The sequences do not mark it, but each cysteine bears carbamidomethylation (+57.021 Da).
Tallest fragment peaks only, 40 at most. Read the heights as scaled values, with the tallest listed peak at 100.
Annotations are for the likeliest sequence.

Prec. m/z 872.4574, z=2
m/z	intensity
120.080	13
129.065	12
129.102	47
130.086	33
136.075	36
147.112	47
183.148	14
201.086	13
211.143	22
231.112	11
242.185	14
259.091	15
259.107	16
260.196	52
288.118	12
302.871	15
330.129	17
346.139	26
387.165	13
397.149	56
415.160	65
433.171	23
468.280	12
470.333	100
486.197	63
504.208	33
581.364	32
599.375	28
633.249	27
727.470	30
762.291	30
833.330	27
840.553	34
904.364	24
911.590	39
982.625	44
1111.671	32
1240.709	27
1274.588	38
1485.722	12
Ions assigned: y1 at 147.112; y2 at 260.196; y4 at 470.333; y5 at 599.375; y6 at 727.470; y7 at 840.553; y8 at 911.590; y9 at 982.625; y10 at 1111.671; y11 at 1240.709; b2 at 259.107; b3 at 346.139; b4 at 433.171; b5 at 504.208; b6 at 633.249; b7 at 762.291; b8 at 833.330; b9 at 904.364; b12 at 1274.588; y1-H2O at 129.102; y1-NH3 at 130.086; y2-H2O at 242.185; y5-H2O at 581.364; b4-H2O at 415.160; b5-H2O at 486.197; a2 at 231.112; int(PI-CO) at 183.148; int(AE) at 201.086; int(PI) at 211.143; int(EE) at 259.091; int(SAE) at 288.118; int(AEE) at 330.129; int(LKEP) at 468.280; Imm-F at 120.080
ID: (-17.03)-QFSSAEEAALKEPIIK (prob. 99%)
Mods: cyclisation to pyroglutamate on the N-terminus | Formula: C79H126N18O26 | Theoretical neutral mass: 1742.9091 Da | Mass error: -5.1 ppm | Cleavages seen: 13 of 15 | Source protein: Methylcrotonoyl-CoA carboxylase beta chain, mitochondrial (Mccc2, Q3ULD5) | Location: 496-511 | Order not fixed by the main ion series: Q1-F2, P13-I14

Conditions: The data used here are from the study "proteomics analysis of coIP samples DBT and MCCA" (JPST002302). Sampled organism(s): Mus musculus. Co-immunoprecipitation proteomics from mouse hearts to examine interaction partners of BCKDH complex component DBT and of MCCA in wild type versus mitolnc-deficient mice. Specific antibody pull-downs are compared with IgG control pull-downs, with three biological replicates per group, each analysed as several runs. Conditions of this sample: genotype: wild type; treatment: anti-MCCA antibody pull-down. Digest: trypsin. The instrument in this experiment was Q Exactive; ions were fragmented by HCD.